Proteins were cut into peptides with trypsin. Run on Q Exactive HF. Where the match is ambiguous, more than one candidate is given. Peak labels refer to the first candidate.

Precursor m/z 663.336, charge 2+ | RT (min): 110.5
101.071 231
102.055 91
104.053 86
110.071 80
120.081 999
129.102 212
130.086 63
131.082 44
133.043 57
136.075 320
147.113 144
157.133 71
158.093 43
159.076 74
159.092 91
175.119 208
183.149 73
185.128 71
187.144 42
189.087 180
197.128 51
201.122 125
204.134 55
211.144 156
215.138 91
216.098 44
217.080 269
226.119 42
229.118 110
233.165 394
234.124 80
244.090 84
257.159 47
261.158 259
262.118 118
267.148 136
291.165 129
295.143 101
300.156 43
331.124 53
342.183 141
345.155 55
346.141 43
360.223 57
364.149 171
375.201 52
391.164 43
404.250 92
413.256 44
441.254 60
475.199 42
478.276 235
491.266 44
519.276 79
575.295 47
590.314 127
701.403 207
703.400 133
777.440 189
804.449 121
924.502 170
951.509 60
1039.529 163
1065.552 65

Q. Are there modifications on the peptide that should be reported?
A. No modifications to list.

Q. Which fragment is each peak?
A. y1 175.119, y4 478.276, y6 777.440, y7 924.502, y8 1039.529, b2 159.076, y1-NH3 158.093, y2-NH3 257.159, y9-H2O++ 575.295, a2 131.082, int(SQD) 331.124, immonium Q 101.071, immonium F 120.081, immonium W 159.092

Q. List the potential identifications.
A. ASQDFLWGFVR (confident, 99%)

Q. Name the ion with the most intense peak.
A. m/z 120.081 corresponds to immonium F, i.e. the immonium ion of phenylalanine.

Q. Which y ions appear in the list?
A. y1, y4, y6, y7 and y8.

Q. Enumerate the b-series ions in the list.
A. b2.